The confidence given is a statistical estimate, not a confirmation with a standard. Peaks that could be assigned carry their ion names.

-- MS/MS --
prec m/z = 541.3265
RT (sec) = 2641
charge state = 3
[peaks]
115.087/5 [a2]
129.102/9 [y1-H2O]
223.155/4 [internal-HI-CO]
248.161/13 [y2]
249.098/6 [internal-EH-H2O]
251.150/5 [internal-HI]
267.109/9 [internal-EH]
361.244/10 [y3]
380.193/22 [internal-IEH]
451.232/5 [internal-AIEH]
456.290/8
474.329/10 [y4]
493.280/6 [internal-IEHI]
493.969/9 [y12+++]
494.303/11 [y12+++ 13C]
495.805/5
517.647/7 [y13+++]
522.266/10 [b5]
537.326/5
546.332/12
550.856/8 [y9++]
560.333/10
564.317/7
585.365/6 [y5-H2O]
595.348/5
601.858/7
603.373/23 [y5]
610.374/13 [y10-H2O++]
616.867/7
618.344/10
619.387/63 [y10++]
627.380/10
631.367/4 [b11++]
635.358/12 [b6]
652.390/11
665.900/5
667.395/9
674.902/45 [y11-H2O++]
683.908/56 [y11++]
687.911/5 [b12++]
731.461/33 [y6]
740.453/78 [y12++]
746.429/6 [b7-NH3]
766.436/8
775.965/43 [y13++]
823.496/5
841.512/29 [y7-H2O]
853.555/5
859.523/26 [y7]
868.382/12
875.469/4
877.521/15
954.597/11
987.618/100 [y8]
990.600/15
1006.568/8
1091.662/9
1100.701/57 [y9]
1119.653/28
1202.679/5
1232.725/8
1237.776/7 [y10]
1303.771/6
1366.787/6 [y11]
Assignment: AAIEHIKQKEILTK - 0.99
Formula: C73H128N20O21 | Precursor error: +0.8 ppm | Intensity explained: 75% | Bond coverage: 12 of 13 | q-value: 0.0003 | Taxon: Mus musculus | Observed mass: 1620.958 Da | Residues whose order the peaks leave open: T13-K14

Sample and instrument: Sample origin: Mus musculus. Dentaries cleaned, crushed, HCl-demineralised; pellet resuspended in ammonium bicarbonate/DTT/urea, trypsin digested; nano-LC C18 120 min gradient on Q Exactive, DDA top-10, label-free spectral counting. The sample: strain: CBB6F1; material: mandible (dentary); genotype: wild type; treatment: post-mortem at 21 °C; time: 24 h post-mortem. The sample was digested using trypsin. Measurements were performed with Q Exactive as the instrument.